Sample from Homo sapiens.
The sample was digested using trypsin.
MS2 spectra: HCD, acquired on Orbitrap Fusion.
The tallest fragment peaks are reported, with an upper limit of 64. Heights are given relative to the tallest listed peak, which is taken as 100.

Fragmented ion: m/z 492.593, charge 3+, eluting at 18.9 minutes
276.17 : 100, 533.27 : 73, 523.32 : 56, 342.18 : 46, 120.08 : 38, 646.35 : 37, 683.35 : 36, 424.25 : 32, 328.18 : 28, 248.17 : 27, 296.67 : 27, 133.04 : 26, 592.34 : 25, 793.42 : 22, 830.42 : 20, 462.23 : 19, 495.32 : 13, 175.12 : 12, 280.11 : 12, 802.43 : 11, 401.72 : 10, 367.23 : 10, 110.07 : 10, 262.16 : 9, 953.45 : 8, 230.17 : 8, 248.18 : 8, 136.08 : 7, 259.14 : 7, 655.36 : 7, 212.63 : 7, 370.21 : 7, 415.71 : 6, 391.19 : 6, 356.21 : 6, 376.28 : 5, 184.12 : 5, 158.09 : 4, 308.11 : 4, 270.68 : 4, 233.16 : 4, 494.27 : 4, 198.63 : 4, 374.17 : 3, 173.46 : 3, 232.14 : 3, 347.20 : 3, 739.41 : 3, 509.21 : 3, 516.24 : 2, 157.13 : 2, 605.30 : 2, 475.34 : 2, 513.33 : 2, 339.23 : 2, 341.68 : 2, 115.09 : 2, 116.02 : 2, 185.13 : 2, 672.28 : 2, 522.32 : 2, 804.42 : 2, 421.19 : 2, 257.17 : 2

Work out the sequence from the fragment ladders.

Taking the precursor at m/z 492.593 with its charge of 3+, we get a neutral mass of 1474.757 Da.

y series, reading in from the C-terminus, initial value water plus a proton (19.018):
y1 175.12: +156.10 = R
y2 276.17: +101.05 = T
y3 391.19: +115.02 = D
y4 462.23: +71.04 = A
y5 533.27: +71.04 = A
y6 646.35: +113.08 = L/I
y7 793.42: +147.07 = F
y8 953.45: +160.03 = C(+57.02)
Between the last y ion and the whole peptide (MH+): 522.31 = a gap that may be H + R, after taking off the terminal +229.16 (this step gives no order)

From a start of one proton (1.007), the b ions read from the N-terminal end:
b1 367.23: +366.22 = H with the terminal +229.16
b2 424.25: +57.02 = G
b3 523.32: +99.07 = V
b4 683.35: +160.03 = C(+57.02)
b5 830.42: +147.07 = F

The matched peptide is (+229.16)-HGVC(+57.02)FLAADTR, calculated mass 1474.755 Da. Note that the steps do not separate L from I.

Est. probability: 99%
Fragment matches: 110.07 H immonium; 120.08 F immonium; 133.04 C(cam) immonium; 157.13 int LA-28; 158.09 y1-17; 175.12 y1; 184.12 b1^2; 185.13 int LA; 212.63 b2^2; 230.17 tag ion; 259.14 y2-17; 262.16 b3^2; 276.17 y2; 280.11 int C(+57.02)F-28; 308.11 int C(+57.02)F; 339.23 a1; 342.18 b4^2; 367.23 b1; 374.17 y3-17; 391.19 y3; 415.71 b5^2; 421.19 int C(+57.02)FL; 424.25 b2; 462.23 y4; 495.32 a3; 516.24 y5-17; 523.32 b3; 533.27 y5; 646.35 y6; 655.36 a4; 683.35 b4; 793.42 y7; 802.43 a5; 830.42 b5; 953.45 y8